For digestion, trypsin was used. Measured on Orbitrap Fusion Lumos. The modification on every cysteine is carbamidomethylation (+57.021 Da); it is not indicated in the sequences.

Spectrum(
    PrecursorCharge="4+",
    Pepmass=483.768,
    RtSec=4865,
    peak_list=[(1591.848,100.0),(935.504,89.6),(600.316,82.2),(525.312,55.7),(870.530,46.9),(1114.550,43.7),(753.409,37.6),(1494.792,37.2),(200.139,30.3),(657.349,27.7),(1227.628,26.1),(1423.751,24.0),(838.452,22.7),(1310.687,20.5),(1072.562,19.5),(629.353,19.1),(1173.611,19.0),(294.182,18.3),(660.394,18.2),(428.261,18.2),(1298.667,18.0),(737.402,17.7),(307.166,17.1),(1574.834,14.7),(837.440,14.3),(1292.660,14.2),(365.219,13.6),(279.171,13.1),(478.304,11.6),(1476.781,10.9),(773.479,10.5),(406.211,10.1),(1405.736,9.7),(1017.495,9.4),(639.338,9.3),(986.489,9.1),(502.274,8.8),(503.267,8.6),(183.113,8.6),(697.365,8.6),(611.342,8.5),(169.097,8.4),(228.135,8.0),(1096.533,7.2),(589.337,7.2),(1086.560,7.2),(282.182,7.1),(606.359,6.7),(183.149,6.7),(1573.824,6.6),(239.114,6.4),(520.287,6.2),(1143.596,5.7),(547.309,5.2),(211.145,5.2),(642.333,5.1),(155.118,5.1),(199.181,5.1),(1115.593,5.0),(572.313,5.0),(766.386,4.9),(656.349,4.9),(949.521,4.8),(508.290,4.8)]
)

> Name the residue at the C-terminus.
Lysine, written K.

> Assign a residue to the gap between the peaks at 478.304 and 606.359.
The two peaks differ by 128.055; this matches glutamine (Q), residue mass 128.059.

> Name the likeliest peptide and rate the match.
NLLPALHTHPTMQLAFK (high)

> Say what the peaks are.
1591.85: y14, 935.50: y8, 1494.79: y13, 200.14: a2, 657.35: PALHTH internal, 1423.75: y12, 838.45: y7, 1072.56: y9, 1173.61: y10, 294.18: y2, 737.40: y6, 1292.66: y11-H2O, 365.22: y3, 478.30: y4, 1476.78: y13-H2O, 1405.74: y12-H2O, 183.11: y3++, 169.10: PA internal, 228.14: b2, 589.34: y5-NH3, 282.18: LPA internal, 606.36: y5, 183.15: LP-CO internal, 1573.82: y14-H2O, 239.11: HT internal, 520.29: PALHT internal, 211.15: LP internal, 642.33: PTMQLA internal